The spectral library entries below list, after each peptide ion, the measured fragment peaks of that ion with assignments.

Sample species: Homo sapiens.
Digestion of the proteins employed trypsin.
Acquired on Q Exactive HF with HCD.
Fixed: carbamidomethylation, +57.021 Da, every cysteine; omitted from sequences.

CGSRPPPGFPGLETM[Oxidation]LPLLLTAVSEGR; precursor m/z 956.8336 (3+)
120.081  16 immonium F
129.102  6
133.076  13
136.075  2
145.246  3
145.301  5
145.352  5
155.081  4 int. PG
159.112  2
175.119  6 y1
183.149  2 int. LP-CO
201.123  4
211.145  3 int. LP
212.103  4
213.158  3
215.139  5 int. LT
232.140  3 y2
243.133  3 int. LE
249.093  3
261.126  3 int. M[Oxidation]L
262.150  7
268.166  3 int. PGL
283.103  5
301.114  3
324.229  4 int. LPL
326.936  4
390.192  3
397.208  5 int. PGLE
413.768  11
448.218  4 y4
461.196  11 b4
472.287  15
540.424  6
547.284  5 y5
551.257  3
577.275  4
581.237  12
589.278  7
618.320  7 y6
657.891  4
714.434  4
719.363  17 y7
727.336  5 b14++
758.406  14
779.363  4
805.388  12
806.380  5
832.458  19 y8
841.414  5
879.437  6
904.443  13
905.460  6
928.444  15
932.479  15
945.526  14 y9
1045.564  11
1046.538  5
1155.678  100 y11
1268.751  12 y12
1352.668  6 b13
Est. probability: 0.98